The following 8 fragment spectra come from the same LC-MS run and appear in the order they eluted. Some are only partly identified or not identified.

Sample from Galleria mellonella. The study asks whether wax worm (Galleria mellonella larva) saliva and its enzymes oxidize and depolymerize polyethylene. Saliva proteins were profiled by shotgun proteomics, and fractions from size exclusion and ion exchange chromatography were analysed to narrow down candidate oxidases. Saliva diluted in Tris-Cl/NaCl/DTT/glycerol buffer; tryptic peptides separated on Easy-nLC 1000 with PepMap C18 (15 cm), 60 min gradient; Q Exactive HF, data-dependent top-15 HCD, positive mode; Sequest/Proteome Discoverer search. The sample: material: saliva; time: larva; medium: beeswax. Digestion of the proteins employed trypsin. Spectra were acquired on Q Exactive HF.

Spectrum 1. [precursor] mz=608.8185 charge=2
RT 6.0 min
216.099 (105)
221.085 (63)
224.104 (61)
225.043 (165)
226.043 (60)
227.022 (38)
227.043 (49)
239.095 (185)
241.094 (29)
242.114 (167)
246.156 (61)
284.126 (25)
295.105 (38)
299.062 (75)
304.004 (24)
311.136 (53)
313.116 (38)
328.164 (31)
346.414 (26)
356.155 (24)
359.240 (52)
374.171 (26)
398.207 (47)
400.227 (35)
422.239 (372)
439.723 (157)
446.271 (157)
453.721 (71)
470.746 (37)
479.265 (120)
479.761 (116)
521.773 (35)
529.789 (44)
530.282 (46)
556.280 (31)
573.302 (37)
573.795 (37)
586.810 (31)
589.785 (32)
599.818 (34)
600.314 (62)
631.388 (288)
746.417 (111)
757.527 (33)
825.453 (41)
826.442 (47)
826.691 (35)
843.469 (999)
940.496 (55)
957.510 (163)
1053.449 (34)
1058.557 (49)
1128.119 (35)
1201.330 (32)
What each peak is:
ion	m/z
int. TN	216.10
b3-H2O	242.11
y2	246.16
b4-H2O	356.16
y3	359.24
b4	374.17
int. PDK(cam)	398.21
y7²⁺	422.24
y4	446.27
y8-NH3²⁺	470.75
y8²⁺	479.27
y9²⁺	529.79
y10²⁺	573.30
precursor-H2O²⁺	599.82
precursor-NH3²⁺	600.31
y5	631.39
y6	746.42
y7-H2O	825.45
y7-NH3	826.44
y7	843.47
y8-NH3	940.50
y8	957.51
y9	1058.56
Suggested sequence: ASTNPDK(cam)SLAR, 75%; else another sequence or form, 25%
Observed mass: 1215.622 Da

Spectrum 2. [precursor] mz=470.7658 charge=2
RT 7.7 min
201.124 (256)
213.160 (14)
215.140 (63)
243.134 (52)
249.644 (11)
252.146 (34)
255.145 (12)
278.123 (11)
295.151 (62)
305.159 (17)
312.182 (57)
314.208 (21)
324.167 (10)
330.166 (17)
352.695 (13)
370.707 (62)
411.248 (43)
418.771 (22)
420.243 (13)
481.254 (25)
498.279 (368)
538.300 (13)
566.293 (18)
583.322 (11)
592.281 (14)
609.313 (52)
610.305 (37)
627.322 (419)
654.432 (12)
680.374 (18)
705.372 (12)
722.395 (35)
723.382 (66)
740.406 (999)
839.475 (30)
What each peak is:
ion	m/z
b2	201.12
int. VL	213.16
int. LE-CO	215.14
int. LE	243.13
y4²⁺	249.64
y2-NH3	295.15
y5-H2O²⁺	305.16
y2	312.18
b3	314.21
int. SVH	324.17
int. LES	330.17
y6²⁺	370.71
y3	411.25
y7²⁺	420.24
y4-NH3	481.25
y4	498.28
y5-H2O	609.31
y5	627.32
y6-H2O	722.40
y6-NH3	723.38
y6	740.41
y7	839.48
Suggested sequence: TVLESVHR, 99%
Observed mass: 939.517 Da

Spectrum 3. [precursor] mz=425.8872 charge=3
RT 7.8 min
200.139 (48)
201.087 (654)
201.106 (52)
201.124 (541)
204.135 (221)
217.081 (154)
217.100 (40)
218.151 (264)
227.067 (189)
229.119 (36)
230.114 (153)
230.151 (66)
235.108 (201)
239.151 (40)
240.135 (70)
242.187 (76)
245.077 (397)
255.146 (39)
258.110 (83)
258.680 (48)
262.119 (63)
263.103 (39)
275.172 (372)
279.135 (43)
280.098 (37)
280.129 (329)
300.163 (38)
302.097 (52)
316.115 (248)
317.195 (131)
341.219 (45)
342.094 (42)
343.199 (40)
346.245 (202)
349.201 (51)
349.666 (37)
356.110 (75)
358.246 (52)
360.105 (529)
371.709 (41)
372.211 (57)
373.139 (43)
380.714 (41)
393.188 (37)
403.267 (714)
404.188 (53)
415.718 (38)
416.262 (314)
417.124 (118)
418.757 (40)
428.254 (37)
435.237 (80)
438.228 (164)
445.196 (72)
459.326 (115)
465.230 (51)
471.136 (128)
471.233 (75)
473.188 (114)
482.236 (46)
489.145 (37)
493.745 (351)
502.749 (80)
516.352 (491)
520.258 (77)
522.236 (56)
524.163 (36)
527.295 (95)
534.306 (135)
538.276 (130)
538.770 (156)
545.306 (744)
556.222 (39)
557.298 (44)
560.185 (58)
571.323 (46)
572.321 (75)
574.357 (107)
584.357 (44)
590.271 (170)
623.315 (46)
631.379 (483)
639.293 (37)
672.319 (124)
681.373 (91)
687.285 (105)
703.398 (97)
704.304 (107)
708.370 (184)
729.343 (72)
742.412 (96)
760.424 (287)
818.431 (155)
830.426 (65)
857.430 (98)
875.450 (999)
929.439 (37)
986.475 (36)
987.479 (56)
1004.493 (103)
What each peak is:
ion	m/z
y2-H2O	200.14
b2	201.12
y2	218.15
y4²⁺	258.68
int. AED	316.12
int. DED-H2O	342.09
int. DED	360.11
y6-H2O²⁺	371.71
y6²⁺	380.71
y3	403.27
y7²⁺	438.23
int. DEDI	473.19
int. EDED	489.15
y8-H2O²⁺	493.75
y8²⁺	502.75
y4	516.35
y5	631.38
y6-H2O	742.41
y6	760.42
y7	875.45
y8-H2O	986.48
y8	1004.49
Suggested sequence: SIAEDEDIK(cam)AK, 60%; else SIAEDEDIKAK(cam), 15%; else another sequence or form, 25%
The peaks do not settle the modification site.
Observed mass: 1274.640 Da

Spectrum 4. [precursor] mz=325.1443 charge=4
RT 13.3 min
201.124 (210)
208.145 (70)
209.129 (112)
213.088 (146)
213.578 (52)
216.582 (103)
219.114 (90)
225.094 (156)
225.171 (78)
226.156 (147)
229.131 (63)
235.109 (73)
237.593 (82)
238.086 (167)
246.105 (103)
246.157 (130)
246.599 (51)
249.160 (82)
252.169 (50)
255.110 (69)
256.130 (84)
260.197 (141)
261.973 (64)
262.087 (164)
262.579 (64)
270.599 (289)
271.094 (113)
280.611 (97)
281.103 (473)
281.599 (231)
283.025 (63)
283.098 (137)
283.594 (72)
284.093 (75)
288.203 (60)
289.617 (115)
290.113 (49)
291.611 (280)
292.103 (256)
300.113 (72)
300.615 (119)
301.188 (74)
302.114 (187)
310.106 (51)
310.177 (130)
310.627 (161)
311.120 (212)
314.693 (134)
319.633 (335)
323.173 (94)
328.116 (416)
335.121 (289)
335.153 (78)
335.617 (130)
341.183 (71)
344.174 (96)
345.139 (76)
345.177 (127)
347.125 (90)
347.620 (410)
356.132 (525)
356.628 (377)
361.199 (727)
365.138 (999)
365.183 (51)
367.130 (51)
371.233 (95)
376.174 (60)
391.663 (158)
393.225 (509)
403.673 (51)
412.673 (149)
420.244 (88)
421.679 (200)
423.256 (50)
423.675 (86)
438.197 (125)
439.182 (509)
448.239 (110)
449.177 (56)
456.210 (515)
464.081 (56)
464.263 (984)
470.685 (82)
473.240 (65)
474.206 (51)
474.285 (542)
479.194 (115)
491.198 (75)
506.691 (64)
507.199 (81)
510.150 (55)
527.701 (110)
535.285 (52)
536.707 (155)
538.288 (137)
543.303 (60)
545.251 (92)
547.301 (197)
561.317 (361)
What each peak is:
ion	m/z
b2-H2O	208.15
b2-NH3	209.13
b2	226.16
b3-H2O	323.17
int. PDD	328.12
y2	335.15
b3	341.18
y5-H2O²⁺	356.13
y5-NH3²⁺	356.63
y5²⁺	365.14
y6-H2O²⁺	412.67
y6²⁺	421.68
b4-H2O	438.20
b4-NH3	439.18
y3	448.24
b4	456.21
y7-NH3²⁺	470.69
y7²⁺	479.19
int. DIE(ca)N	510.15
y8-H2O²⁺	527.70
y8²⁺	536.71
y4-NH3	545.25
Suggested sequence: KPDDIENLC(cam)R, carrying a calcium ion in place of two protons (+37.947 Da) at an undetermined site, 90%
Observed mass: 1296.548 Da

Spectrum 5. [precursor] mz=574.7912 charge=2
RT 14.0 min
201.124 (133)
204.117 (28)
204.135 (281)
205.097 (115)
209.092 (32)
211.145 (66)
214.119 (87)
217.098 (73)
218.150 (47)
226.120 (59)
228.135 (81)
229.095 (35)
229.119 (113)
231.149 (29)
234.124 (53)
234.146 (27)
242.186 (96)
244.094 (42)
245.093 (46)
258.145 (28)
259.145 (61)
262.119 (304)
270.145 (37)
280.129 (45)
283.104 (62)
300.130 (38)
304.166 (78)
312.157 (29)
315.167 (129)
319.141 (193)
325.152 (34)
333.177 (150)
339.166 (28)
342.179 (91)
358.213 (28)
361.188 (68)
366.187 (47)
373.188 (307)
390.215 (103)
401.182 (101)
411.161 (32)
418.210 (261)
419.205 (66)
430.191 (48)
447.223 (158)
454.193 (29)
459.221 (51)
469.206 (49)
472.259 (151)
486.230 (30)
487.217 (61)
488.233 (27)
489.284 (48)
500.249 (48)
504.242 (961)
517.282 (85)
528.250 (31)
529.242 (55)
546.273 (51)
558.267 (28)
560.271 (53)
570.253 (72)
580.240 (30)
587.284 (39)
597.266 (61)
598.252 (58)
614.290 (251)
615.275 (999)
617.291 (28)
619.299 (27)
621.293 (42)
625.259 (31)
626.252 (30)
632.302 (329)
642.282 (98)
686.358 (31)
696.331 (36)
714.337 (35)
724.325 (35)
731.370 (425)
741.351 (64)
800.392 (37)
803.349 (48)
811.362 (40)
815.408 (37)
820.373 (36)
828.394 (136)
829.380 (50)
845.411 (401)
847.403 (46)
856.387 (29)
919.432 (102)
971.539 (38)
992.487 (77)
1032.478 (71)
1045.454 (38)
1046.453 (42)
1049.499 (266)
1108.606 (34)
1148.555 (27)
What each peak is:
ion	m/z
y1	204.14
int. GF	205.10
int. NV	214.12
int. VQ	228.14
int. FN-CO	234.12
int. NE	244.09
int. FN	262.12
int. QGN	300.13
b3	304.17
y2-H2O	315.17
int. GFN	319.14
y2	333.18
int. NVQ	342.18
int. FNV	361.19
y6²⁺	366.19
a4	390.22
b4-NH3	401.18
b4	418.21
y3-NH3	430.19
y3	447.22
y4-H2O	486.23
y4-NH3	487.22
y8-NH3²⁺	488.23
a5	489.28
b5-NH3	500.25
y4	504.24
b5	517.28
y5-H2O	614.29
y5-NH3	615.28
y5	632.30
y6-NH3	714.34
y6	731.37
y7-NH3	828.39
y7	845.41
y8	992.49
y9-NH3	1032.48
y9	1049.50
Suggested sequence: VGFNVQGNEK(cam), 60%; else VGFNVQGNE(cam)K, 15%; else another sequence or form, 25%
The peaks do not settle the modification site.
Observed mass: 1147.568 Da

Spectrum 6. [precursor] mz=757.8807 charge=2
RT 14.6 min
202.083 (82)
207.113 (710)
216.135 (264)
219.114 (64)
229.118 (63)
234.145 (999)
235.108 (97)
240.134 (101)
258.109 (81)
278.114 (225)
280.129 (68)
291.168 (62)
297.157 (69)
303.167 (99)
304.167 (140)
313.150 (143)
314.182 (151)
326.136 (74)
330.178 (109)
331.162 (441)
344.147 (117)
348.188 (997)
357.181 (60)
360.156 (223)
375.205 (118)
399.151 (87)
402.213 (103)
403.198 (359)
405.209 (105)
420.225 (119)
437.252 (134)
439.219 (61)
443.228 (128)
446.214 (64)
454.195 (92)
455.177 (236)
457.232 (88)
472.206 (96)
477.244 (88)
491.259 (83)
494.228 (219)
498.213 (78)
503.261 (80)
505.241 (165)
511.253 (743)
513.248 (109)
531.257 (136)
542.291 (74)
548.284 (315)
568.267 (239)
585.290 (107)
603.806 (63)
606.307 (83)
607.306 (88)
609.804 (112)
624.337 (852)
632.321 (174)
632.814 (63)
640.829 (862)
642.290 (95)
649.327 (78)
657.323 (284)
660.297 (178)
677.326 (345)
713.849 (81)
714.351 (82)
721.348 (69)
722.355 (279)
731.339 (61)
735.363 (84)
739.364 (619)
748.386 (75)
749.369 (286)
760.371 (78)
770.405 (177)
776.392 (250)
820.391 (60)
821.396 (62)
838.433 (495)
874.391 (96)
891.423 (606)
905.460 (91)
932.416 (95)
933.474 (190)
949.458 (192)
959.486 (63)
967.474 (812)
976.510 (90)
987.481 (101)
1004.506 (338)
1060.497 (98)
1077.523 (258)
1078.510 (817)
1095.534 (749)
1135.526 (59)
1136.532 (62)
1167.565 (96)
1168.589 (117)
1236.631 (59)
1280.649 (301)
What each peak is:
ion	m/z
int. NS	202.08
a2	207.11
y2-H2O	216.14
int. EV	229.12
y2	234.15
b2	235.11
int. QE	258.11
int. YN	278.11
int. K(cam)Q	314.18
int. EVD-H2O	326.14
y3-H2O	330.18
y3-NH3	331.16
int. EVD	344.15
y3	348.19
b3-H2O	402.21
b3-NH3	403.20
b3	420.23
int. K(cam)QE	443.23
b7²⁺	446.21
int. EVDL	457.23
int. QEVD	472.21
int. YK(cam)Q	477.24
y4-NH3	494.23
y4	511.25
b4-NH3	531.26
int. K(cam)QEV	542.29
b4	548.28
y5-NH3	607.31
y5	624.34
y10-NH3²⁺	632.32
y10²⁺	640.83
a5	649.33
b5-NH3	660.30
b5	677.33
y11-NH3²⁺	713.85
y11-NH3²⁺ 13C	714.35
y6-H2O	721.35
y11²⁺	722.36
y6	739.36
precursor-NH3²⁺	749.37
b6	776.39
y7	838.43
b7-NH3	874.39
b7	891.42
y8-H2O	949.46
y8	967.47
a8	976.51
b8-NH3	987.48
b8	1004.51
y9-H2O	1077.52
y9-NH3	1078.51
y9	1095.53
b9	1167.57
y10	1280.65
Suggested sequence: AYK(cam)QEVDLYNSK, 90%
Observed mass: 1513.747 Da

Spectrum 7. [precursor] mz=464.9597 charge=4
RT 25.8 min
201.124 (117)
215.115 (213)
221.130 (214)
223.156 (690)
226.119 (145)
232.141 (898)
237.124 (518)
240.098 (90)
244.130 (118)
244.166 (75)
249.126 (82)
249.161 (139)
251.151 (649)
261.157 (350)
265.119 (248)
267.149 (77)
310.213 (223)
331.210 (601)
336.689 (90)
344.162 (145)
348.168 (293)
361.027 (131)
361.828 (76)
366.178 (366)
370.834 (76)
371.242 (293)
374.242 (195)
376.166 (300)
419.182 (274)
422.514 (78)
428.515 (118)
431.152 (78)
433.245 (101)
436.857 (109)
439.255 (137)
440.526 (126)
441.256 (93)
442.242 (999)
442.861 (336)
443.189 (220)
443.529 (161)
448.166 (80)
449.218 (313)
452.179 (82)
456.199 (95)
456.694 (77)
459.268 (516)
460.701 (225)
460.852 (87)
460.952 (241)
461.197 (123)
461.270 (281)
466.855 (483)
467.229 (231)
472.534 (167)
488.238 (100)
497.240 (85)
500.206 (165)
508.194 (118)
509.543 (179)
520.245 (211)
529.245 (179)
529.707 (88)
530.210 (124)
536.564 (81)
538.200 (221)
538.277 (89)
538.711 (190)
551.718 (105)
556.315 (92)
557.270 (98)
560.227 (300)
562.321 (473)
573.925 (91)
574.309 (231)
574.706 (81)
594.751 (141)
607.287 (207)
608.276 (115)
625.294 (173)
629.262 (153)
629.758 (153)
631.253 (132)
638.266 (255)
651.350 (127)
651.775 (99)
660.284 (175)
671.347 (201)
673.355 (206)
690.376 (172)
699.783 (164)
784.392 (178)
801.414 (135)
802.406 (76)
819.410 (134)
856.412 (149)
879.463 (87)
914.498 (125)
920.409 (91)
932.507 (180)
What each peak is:
ion	m/z
y2-NH3	215.12
a2	223.16
y2	232.14
b2	251.15
y3	331.21
b3-H2O	348.17
b3	366.18
y4-H2O	441.26
y4-NH3	442.24
b4-H2O	449.22
y4	459.27
precursor-NH3⁴⁺	460.70
precursor-NH3⁴⁺ 13C	460.95
b4	467.23
b5-H2O	520.25
y9-NH3²⁺	551.72
y5-NH3	557.27
y9²⁺	560.23
b6-H2O	607.29
b6	625.29
y11-NH3²⁺	651.78
y11²⁺	660.28
b12²⁺	699.78
Suggested sequence: HIDTASIYNTEDQVGR with a calcium ion in place of two protons (+37.947 Da); the site is not settled, 90%
Observed mass: 1855.810 Da

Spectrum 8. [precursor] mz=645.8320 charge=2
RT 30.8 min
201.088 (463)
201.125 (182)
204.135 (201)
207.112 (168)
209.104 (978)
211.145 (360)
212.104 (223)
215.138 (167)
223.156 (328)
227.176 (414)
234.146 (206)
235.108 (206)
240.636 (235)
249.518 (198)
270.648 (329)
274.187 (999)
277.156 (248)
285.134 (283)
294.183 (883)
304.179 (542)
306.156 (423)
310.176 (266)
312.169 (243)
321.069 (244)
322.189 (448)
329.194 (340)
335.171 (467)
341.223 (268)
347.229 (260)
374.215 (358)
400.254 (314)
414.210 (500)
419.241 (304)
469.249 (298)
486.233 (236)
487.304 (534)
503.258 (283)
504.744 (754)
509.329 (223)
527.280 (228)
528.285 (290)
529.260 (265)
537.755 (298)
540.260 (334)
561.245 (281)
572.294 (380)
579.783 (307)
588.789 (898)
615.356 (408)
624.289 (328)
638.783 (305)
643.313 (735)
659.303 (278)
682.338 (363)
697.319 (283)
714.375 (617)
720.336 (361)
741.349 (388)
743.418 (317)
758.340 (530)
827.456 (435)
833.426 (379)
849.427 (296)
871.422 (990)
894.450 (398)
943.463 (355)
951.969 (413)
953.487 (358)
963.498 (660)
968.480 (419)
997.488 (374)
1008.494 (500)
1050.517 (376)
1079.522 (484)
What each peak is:
ion	m/z
b2	211.15
y2-NH3	277.16
y2	294.18
int. PAH	306.16
int. AHL	322.19
b4	419.24
y8²⁺	504.74
y4	528.29
y9²⁺	540.26
y10-H2O²⁺	579.78
y10²⁺	588.79
y5	643.31
y6	758.34
b8	833.43
y7	871.42
y8	1008.49
y9	1079.52
Suggested sequence: LPAHLDDAYFK as its M+1 isotope, 99%
Observed mass: 1289.649 Da (M+1 peak)